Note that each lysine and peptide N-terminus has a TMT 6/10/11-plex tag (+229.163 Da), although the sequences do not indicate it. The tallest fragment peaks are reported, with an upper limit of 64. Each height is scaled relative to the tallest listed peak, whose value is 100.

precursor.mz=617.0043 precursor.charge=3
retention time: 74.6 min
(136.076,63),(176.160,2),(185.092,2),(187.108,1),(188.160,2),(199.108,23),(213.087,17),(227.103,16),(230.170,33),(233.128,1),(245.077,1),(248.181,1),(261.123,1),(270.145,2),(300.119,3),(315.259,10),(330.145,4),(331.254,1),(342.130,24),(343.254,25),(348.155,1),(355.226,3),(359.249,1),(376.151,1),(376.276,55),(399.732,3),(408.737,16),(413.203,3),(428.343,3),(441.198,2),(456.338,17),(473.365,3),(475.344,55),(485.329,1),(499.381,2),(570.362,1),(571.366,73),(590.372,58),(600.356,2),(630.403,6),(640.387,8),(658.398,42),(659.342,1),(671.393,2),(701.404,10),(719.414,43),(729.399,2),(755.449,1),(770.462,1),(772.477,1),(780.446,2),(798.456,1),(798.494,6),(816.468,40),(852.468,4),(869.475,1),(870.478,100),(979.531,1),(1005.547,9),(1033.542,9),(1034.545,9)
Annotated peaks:
m/z 376.276: y1
m/z 475.344: y2
m/z 590.372: y3
m/z 719.414: y4
m/z 816.468: y5
m/z 408.737: y5++
m/z 979.531: y6
m/z 343.254: b1
m/z 456.338: b2
m/z 571.366: b3
m/z 658.398: b4
m/z 755.449: b5
m/z 870.478: b6
m/z 1033.542: b7
m/z 359.249: y1-NH3
m/z 701.404: y4-H2O
m/z 798.456: y5-H2O
m/z 399.732: y5-H2O++
m/z 640.387: b4-H2O
m/z 852.468: b6-H2O
m/z 315.259: a1
m/z 428.343: a2
m/z 630.403: a4
m/z 1005.547: a7
m/z 185.092: internal SP
m/z 199.108: internal PE-CO
m/z 213.087: internal PD
m/z 227.103: internal PE
m/z 233.128: internal YP-CO
m/z 245.077: internal ED
m/z 261.123: internal YP
m/z 300.119: internal DSP
m/z 342.130: internal PED
m/z 376.151: internal PDY
m/z 413.203: internal LDSP
m/z 441.198: internal PEDV
m/z 136.076: Y immonium
m/z 230.170: intact tag
m/z 1034.545: b7 isotope
Best candidate: LLDSPDYPEDVK
Chance of being right: 99%
Modified residues: only the fixed ones | Molecular formula: C78[13C]8H135N15[15N]2O27 | Calculated mass: 1847.9922 Da | Precursor mass error: -0.6 ppm | Share of listed intensity explained: 95% | Taxon: Drosophila melanogaster

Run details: Sample from Drosophila melanogaster. Experimental condition: run type: fraction series; strain: w1118; material: thorax (skeletal muscle), male; mixed conditions: age 1 week and 8 weeks; fraction: 10. Proteolysis was carried out with trypsin. Measured on Orbitrap Fusion (HCD).